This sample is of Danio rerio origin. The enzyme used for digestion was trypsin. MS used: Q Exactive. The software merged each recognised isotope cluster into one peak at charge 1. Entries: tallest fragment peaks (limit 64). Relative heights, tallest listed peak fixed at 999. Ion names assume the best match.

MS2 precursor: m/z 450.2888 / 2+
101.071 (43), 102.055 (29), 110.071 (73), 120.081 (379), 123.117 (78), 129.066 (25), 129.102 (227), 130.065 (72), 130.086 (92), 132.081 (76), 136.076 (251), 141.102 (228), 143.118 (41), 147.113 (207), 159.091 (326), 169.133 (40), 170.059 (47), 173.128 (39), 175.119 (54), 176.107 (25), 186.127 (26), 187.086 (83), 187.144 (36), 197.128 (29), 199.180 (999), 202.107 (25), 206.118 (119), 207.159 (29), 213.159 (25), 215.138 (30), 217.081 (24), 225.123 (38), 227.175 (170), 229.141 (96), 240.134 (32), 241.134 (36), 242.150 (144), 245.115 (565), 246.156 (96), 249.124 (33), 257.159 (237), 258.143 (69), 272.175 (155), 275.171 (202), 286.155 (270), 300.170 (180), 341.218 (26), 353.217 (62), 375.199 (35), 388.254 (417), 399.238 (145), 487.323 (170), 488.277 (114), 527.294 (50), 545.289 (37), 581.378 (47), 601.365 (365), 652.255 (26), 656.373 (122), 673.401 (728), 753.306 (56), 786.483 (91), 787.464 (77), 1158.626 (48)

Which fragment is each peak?
147.113 y(1) | 275.171 y(2) | 388.254 y(3) | 487.323 y(4) | 673.401 y(5) | 786.483 y(6) | 227.175 b(2) | 129.102 y(1)-18 | 130.086 y(1)-17 | 257.159 y(2)-18 | 258.143 y(2)-17 | 656.373 y(5)-17 | 199.180 a(2) | 213.159 internal VL | 242.150 internal LQ | 272.175 internal IW-28 | 286.155 internal WV | 300.170 internal IW | 341.218 internal VLQ | 399.238 internal IWV | 527.294 internal WVLQ | 101.071 imm(Q) | 159.091 imm(W)

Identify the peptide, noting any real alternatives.
IIWVLQK, near certain, 99%

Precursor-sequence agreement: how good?
By calculation the m/z is 450.2893, which means an error of -1.1 ppm.